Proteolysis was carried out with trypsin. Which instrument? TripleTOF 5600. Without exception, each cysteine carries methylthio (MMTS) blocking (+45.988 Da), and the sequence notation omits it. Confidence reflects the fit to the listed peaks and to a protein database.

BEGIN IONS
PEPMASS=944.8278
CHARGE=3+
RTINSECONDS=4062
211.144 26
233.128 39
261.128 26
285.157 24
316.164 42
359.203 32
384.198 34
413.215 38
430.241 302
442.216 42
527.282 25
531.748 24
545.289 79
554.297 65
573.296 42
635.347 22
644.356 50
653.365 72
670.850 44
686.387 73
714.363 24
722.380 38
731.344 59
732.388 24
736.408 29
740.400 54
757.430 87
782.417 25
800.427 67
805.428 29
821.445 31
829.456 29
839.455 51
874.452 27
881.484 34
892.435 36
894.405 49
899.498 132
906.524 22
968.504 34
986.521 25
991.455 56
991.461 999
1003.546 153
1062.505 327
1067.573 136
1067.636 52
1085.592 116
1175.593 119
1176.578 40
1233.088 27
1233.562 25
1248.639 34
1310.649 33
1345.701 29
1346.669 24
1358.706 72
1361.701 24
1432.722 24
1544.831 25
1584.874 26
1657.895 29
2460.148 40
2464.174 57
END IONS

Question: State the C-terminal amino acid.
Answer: Arginine [R].

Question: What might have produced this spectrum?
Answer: SVPGTQGIVFVPAFSGLLAPYWDPSAR [very strong]

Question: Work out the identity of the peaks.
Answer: 991.461 [y8+] | 1062.505 [y9+] | 430.241 [y4+] | 1067.573 [b11-H2O+] | 1175.593 [y10+] | 1085.592 [b11+] | 545.289 [y5+] | 554.297 [PGTQGI internal] | 731.344 [y6+] | 740.400 [b8+] | 839.455 [b9+] | 894.405 [y7+] | 316.164 [y3-NH3+] | 573.296 [PAFSGL internal] | 442.216 [b5+] | 1176.578 [y10+ iso1] | 233.128 [PY-CO internal] | 722.380 [b8-H2O+] | 413.215 [y4-NH3+] | 968.504 [b10-H2O+] | 821.445 [b9-H2O+] | 1345.701 [y12+] | 1657.895 [b17+] | 874.452 [y16++] | 261.128 [PY internal] | 986.521 [b10+] | 1544.831 [b16+] | 531.748 [y9++] | 1432.722 [y13+]